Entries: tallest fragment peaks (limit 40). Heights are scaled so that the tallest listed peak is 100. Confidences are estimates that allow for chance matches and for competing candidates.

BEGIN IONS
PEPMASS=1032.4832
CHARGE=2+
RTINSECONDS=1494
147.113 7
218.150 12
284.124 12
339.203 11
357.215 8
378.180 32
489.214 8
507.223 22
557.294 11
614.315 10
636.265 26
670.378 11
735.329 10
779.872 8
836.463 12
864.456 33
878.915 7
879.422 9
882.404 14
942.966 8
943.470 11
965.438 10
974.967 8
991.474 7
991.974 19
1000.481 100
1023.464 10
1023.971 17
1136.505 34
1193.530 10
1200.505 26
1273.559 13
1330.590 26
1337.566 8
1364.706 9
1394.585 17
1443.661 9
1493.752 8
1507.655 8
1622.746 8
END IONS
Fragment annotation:
147.113,y1
218.150,y2
378.180,y3
507.223,y4
636.265,y5
735.329,y6
882.404,y7
1200.505,y10
1394.585,y11
1507.655,y12
974.967,y16^2+
357.215,b3
557.294,b5
670.378,b6
864.456,b7
489.214,y4-H2O
965.438,y8-CH4SO
1136.505,y10-CH4SO
1330.590,y11-CH4SO
1443.661,y12-CH4SO
942.966,y16-CH4SO^2+
339.203,b3-H2O
836.463,a7
1000.481,p-CH4SO^2+
1023.971,p-NH3^2+
943.470,y16-CH4SO^2+ isotope
Peptide call: DKLAELH[+57.0215]GNM[+15.9949]FVEEC[+57.0215]AK, probability 0.75
Observed mass: 2062.952 Da

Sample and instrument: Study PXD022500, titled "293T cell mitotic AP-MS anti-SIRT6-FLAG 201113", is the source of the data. The sample was obtained from Homo sapiens. The sample: strain: HEK293T; material: cells; treatment: paclitaxel (mitotic arrest); time: mitosis; medium: DMEM with 10% fetal bovine serum; extract: anti-FLAG immunoprecipitation, in-gel digest. Protein digestion was performed with trypsin. Precursors were fragmented using HCD; instrument: Q Exactive HF.